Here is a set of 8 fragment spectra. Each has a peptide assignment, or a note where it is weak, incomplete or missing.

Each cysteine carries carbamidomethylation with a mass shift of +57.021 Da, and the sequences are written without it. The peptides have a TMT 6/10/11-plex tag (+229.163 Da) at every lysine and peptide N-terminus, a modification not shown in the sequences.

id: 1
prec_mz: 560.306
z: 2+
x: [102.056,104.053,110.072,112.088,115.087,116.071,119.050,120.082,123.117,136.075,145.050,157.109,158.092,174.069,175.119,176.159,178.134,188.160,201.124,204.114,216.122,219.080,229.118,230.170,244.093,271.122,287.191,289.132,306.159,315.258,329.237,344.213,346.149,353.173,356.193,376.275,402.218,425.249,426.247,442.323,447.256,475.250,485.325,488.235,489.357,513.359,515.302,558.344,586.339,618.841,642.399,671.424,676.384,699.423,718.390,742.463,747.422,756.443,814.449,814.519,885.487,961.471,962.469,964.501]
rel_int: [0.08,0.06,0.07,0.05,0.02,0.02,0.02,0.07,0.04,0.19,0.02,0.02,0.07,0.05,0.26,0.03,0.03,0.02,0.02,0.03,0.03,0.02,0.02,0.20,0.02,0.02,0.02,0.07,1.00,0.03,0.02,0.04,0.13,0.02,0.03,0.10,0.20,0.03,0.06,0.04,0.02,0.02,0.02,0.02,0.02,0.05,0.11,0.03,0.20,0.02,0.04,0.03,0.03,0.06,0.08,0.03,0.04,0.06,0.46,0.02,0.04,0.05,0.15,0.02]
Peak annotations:
| m/z | ion |
|---|---|
| 175.119 | y1 +R |
| 306.159 | y2 +M |
| 718.390 | y6 |
| 287.191 | b1 +G |
| 402.218 | b2 +D |
| 515.302 | b3 +L |
| 586.339 | b4 +A |
| 699.423 | b5 +L |
| 814.449 | b6 +D |
| 157.109 | y1-H2O |
| 158.092 | y1-NH3 |
| 289.132 | y2-NH3 |
| 558.344 | a4 |
| 671.424 | a5 |
| 201.124 | internal DL-CO |
| 229.118 | internal DL |
| 104.053 | imm. M |
| 112.088 | imm. R-NH3 |
| 230.170 | intact tag |
Candidate peptides:
  GDLALDMR, 0.95
Calculated mass: 1118.5957 Da; Explained intensity: 61%; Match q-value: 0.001; Species: Nematostella vectensis

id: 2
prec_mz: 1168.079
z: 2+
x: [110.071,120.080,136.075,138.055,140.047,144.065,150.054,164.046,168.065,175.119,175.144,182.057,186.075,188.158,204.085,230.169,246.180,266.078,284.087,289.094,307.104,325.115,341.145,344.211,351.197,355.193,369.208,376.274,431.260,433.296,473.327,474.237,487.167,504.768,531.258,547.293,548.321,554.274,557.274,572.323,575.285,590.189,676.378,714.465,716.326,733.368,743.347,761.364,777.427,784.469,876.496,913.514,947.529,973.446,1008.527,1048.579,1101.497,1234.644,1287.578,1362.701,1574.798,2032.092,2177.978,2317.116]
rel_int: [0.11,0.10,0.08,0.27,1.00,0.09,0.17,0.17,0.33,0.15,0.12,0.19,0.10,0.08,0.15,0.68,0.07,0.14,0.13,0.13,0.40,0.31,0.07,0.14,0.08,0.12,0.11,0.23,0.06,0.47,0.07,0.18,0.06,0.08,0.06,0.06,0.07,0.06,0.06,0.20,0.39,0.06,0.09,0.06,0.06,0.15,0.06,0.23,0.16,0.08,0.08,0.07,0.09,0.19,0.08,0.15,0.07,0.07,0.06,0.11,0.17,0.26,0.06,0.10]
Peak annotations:
| m/z | ion |
|---|---|
| 376.274 | y1 +K |
| 433.296 | y2 +G |
| 548.321 | y3 +D |
| 676.378 | y4 +Q |
| 777.427 | y5 +T |
| 876.496 | y6 +V |
| 947.529 | y7 +A |
| 1048.579 | y8 +T |
| 1574.798 | y12 |
| 474.237 | b2 +DE |
| 575.285 | b3 +T |
| 761.364 | b4 +W |
| 973.446 | b6 +PD |
| 1101.497 | b7 +Q |
| 1287.578 | b8 +W |
| 557.274 | b3-H2O |
| 743.347 | b4-H2O |
| 547.293 | a3 |
| 733.368 | a4 |
| 341.145 | internal PDQ |
| 230.169 | intact tag |
Candidate peptides:
  DETWPDQWTAVTQDGK, 0.99
Calculated mass: 2334.1534 Da; Explained intensity: 37%; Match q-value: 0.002; Species: Nematostella vectensis

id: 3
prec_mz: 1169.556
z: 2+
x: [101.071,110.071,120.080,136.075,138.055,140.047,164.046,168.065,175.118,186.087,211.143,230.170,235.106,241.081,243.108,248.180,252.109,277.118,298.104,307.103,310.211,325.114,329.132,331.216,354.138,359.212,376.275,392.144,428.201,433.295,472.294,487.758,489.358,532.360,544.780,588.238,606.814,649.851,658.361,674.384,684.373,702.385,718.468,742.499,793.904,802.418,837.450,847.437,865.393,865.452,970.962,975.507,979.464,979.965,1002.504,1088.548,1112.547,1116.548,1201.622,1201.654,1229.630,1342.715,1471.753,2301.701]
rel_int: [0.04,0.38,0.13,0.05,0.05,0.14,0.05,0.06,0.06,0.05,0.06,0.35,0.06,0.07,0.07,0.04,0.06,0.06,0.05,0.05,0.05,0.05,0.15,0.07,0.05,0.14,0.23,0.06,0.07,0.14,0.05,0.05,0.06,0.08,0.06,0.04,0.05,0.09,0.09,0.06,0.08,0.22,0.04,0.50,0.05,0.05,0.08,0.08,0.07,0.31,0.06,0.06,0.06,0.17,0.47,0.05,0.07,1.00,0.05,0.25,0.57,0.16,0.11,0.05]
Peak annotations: no ion series assigned
Candidate peptides: no confident match

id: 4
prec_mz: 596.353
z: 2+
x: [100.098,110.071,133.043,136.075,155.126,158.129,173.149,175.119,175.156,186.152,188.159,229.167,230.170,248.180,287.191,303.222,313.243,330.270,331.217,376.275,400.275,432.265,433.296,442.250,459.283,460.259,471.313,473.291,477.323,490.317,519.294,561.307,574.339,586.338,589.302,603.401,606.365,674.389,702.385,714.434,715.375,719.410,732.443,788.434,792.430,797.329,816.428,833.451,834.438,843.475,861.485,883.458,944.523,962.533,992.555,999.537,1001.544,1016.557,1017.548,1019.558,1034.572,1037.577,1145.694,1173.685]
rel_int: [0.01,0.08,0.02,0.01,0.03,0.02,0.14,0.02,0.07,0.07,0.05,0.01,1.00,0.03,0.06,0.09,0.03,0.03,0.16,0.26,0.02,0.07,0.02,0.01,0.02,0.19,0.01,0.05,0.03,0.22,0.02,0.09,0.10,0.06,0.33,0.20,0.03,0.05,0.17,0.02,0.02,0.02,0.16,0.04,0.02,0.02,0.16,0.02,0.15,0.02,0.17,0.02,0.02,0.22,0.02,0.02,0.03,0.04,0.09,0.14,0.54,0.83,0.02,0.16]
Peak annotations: no ion series assigned
Candidate peptides: unknown

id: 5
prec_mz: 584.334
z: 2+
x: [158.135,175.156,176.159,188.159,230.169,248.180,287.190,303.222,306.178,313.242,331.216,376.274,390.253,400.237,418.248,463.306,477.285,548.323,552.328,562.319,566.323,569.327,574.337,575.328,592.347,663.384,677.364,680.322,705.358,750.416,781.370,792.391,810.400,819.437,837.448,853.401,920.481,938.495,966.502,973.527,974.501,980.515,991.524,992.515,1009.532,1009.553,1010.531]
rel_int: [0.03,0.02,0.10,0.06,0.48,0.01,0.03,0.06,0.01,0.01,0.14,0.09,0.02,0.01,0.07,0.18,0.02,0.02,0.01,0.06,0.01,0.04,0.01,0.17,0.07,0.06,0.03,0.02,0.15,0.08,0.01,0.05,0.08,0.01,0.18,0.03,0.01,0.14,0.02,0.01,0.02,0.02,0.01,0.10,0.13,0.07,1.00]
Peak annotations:
| m/z | ion |
|---|---|
| 376.274 | y1 +K |
| 463.306 | y2 +S |
| 592.347 | y3 +E |
| 663.384 | y4 +A |
| 750.416 | y5 +S |
| 837.448 | y6 +S |
| 331.216 | b1 +T |
| 418.248 | b2 +S |
| 705.358 | b5 +SAE |
| 792.391 | b6 +S |
| 574.337 | y3-H2O |
| 819.437 | y6-H2O |
| 400.237 | b2-H2O |
| 303.222 | a1 |
| 390.253 | a2 |
| 477.285 | a3 |
| 677.364 | a5 |
| 575.328 | precursor-H2O²⁺ |
| 230.169 | intact tag |
Candidate peptides:
  TSSAESK, 0.95
Calculated mass: 1166.6549 Da; Explained intensity: 48%; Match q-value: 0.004; Species: Nematostella vectensis

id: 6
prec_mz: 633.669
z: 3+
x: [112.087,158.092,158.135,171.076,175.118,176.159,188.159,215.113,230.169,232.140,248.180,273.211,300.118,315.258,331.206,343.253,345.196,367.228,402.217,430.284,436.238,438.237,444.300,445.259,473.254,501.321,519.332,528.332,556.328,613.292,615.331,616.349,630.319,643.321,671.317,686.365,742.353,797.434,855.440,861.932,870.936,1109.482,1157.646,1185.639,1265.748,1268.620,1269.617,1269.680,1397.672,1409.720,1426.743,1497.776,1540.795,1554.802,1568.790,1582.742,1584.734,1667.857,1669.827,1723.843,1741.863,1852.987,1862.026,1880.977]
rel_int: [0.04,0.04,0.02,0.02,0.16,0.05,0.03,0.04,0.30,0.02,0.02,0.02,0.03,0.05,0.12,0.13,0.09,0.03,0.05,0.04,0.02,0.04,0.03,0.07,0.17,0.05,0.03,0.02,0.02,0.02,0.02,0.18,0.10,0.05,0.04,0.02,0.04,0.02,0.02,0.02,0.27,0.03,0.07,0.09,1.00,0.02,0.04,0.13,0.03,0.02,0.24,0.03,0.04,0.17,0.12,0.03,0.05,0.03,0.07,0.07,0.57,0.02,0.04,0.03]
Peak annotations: no ion series assigned
Candidate peptides: unknown

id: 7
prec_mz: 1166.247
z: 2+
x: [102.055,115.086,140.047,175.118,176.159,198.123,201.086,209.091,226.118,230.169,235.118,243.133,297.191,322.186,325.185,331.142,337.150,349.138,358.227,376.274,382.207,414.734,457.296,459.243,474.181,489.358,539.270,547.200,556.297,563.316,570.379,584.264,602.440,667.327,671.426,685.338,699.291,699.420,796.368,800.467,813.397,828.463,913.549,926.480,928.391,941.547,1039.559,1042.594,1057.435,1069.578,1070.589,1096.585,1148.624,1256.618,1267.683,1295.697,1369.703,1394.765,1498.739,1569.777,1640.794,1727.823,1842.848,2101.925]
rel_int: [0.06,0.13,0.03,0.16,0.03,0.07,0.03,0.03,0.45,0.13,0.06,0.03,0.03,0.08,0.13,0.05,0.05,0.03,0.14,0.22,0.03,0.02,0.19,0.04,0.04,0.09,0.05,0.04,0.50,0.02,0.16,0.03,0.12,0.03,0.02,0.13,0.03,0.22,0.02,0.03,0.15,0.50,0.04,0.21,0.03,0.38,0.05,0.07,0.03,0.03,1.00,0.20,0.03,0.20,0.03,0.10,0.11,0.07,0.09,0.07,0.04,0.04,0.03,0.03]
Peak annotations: no ion series assigned
Candidate peptides: unassigned

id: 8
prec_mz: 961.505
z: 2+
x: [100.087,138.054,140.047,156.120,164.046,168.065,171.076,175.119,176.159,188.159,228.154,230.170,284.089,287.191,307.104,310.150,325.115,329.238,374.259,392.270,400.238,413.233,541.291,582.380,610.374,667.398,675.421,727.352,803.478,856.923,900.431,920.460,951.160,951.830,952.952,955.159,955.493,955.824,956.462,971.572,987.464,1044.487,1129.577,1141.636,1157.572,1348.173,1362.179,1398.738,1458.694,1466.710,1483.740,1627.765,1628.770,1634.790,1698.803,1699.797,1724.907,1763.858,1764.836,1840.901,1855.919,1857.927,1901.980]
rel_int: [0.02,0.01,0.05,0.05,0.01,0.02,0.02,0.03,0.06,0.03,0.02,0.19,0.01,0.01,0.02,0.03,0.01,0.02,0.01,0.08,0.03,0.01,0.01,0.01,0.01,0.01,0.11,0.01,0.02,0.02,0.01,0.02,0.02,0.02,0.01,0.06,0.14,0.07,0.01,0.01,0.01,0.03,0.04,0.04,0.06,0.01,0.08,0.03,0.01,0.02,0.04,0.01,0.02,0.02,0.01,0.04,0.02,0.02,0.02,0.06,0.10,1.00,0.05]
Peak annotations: no ion series assigned
Candidate peptides: no reliable match

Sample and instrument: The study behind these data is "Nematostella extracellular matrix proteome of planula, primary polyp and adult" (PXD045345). The biological material was derived from Nematostella vectensis. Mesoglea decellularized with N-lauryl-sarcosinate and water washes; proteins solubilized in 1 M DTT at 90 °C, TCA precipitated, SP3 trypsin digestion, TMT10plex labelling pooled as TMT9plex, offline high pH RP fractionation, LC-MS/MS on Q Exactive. The proteins were cleaved with trypsin. Spectra from Q Exactive.